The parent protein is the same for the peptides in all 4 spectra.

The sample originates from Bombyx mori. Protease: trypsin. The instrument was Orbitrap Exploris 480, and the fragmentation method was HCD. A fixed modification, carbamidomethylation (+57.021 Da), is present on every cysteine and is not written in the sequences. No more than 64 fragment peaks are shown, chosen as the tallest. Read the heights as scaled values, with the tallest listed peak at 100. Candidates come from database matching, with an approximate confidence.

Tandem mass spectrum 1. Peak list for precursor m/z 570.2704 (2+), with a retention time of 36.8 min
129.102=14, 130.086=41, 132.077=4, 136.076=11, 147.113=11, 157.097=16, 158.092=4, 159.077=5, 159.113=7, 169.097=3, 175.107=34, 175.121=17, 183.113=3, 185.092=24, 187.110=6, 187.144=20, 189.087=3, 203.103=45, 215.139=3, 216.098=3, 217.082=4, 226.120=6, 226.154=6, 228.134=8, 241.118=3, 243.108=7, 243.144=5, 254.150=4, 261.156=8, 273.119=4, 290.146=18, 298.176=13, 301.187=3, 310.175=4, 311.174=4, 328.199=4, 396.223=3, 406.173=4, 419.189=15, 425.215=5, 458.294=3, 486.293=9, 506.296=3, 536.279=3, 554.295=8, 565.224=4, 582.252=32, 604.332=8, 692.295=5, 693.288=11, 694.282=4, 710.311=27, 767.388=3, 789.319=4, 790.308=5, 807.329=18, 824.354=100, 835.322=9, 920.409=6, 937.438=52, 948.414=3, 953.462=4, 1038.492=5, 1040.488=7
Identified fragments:
- y1 +R, 175.121
- y2 +D, 290.146
- y3 +E, 419.189
- y4 +Y, 582.252
- y5 +Q, 710.311
- y6 +N, 824.354
- y7 +I, 937.438
- y8 +T, 1038.492
- b2 +TT, 203.103
- y1-NH3, 158.092
- y2-NH3, 273.119
- y4-NH3, 565.224
- y5-H2O, 692.295
- y5-NH3, 693.288
- y6-NH3, 807.329
- y7-NH3, 920.409
- b2-H2O, 185.092
- b3-H2O, 298.176
- a2, 175.107
- internal-TI-CO, 187.144
- internal-TI, 215.139
- internal-IN, 228.134
- internal-NQ, 243.108
- internal-NQY, 406.173
- imm. Y, 136.076
Putative peptide: TTINQYEDR (prob. 99%)

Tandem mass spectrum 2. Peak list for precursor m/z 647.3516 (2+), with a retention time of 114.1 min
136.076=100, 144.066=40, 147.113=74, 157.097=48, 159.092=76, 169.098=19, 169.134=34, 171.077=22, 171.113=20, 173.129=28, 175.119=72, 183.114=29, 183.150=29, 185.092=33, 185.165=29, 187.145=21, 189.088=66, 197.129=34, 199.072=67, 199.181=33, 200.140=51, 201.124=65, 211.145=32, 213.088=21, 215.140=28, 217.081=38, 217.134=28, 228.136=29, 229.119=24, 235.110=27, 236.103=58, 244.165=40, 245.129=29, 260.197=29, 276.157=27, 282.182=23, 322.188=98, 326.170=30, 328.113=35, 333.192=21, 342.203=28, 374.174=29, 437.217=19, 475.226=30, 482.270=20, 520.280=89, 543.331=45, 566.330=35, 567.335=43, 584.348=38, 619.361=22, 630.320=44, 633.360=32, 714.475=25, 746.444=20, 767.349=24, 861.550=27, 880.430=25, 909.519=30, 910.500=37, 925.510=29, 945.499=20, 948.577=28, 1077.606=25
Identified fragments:
- y1 +K, 147.113
- y2 +I, 260.197
- y6, 714.475
- y7 +F, 861.550
- y8 +S, 948.577
- b2 +DT, 217.081
- b2-H2O, 199.072
- b3-H2O, 328.113
- a2, 189.088
Putative peptide: DTESFIDLIIK (prob. 99%)

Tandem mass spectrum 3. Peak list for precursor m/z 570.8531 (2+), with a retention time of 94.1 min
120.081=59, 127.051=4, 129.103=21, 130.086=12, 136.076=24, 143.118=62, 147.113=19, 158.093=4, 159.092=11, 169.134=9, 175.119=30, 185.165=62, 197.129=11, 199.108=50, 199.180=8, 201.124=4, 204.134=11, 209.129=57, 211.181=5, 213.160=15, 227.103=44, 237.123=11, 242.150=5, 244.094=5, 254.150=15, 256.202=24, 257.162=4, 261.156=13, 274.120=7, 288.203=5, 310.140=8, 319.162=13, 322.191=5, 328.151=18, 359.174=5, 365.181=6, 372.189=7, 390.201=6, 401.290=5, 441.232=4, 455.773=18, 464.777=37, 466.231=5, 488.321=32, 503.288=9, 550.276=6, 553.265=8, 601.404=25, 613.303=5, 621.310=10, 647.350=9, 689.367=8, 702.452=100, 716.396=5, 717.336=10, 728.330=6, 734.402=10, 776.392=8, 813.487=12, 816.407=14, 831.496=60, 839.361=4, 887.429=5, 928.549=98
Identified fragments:
- y1 +R, 175.119
- y2 +L, 288.203
- y3 +I, 401.290
- y4 +S, 488.321
- y5 +I, 601.404
- y6 +T, 702.452
- y7 +E, 831.496
- y8 +P, 928.549
- y8++, 464.777
- b2 +VL, 213.160
- y1-NH3, 158.093
- y7-H2O, 813.487
- y8-H2O++, 455.773
- a2, 185.165
- internal-PE-CO, 199.108
- internal-IS, 201.124
- internal-PE, 227.103
- internal-PET-H2O, 310.140
- internal-PET, 328.151
- internal-LPET, 441.232
Putative peptide: VLPETISILR (prob. 99%)

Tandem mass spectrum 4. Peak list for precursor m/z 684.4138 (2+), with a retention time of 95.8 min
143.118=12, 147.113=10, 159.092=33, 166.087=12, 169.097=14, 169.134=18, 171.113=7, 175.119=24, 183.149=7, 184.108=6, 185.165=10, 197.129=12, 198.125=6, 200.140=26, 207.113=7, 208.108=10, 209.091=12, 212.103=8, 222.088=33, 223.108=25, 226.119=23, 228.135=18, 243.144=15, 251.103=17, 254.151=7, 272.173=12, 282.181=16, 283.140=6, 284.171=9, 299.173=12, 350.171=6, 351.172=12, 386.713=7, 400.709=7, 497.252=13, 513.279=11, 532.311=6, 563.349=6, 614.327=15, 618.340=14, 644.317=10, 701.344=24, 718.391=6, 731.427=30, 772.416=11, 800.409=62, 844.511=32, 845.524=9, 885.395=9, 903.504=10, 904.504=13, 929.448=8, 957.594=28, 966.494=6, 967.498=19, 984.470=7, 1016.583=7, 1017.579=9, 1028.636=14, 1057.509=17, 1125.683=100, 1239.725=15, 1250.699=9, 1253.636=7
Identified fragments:
- y1 +R, 175.119
- y5, 618.340
- y6 +L, 731.427
- y7 +I, 844.511
- y8 +L, 957.594
- y9 +A, 1028.636
- y10 +P, 1125.683
- y10++, 563.349
- y11 +N, 1239.725
- b2 +KN, 243.144
- b2-NH3, 226.119
- internal-PAL, 282.181
- internal-NPA, 283.140
Putative peptide: KNPALILCVLAR (prob. 99%)

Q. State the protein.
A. Piwi-like protein Siwi (Siwi, A8D8P8).

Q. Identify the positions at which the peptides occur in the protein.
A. VLPETISILR (125-134), TTINQYEDR (293-301), DTESFIDLIIK (544-554), KNPALILCVLAR (590-601).

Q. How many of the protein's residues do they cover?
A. The covered part amounts to 42 of 899 residues (5%).